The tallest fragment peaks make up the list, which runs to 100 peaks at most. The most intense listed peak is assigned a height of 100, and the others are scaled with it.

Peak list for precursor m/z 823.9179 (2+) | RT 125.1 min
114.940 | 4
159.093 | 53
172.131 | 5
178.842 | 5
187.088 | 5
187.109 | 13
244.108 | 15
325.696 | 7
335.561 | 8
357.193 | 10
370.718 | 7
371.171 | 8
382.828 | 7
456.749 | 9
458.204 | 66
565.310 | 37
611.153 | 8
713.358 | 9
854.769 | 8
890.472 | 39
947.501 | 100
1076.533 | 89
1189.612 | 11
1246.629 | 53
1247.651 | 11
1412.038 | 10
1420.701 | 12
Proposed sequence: [Acetyl]-MVGAGISTPSGIPDFR
Confidence: 0.60
Observed mass: 1645.821 Da
Fragment annotation: y10 = 1076.533 | b5 = 458.204 | y12 = 1246.629 | y11 = 1189.612

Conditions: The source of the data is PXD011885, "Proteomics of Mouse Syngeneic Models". Taxonomy: Mus musculus. Sample conditions: strain: F9; tumor type: teratocarcinoma; extract: membrane-enriched fraction. The digest was prepared with trypsin. How were the spectra acquired? On Q Exactive, using HCD.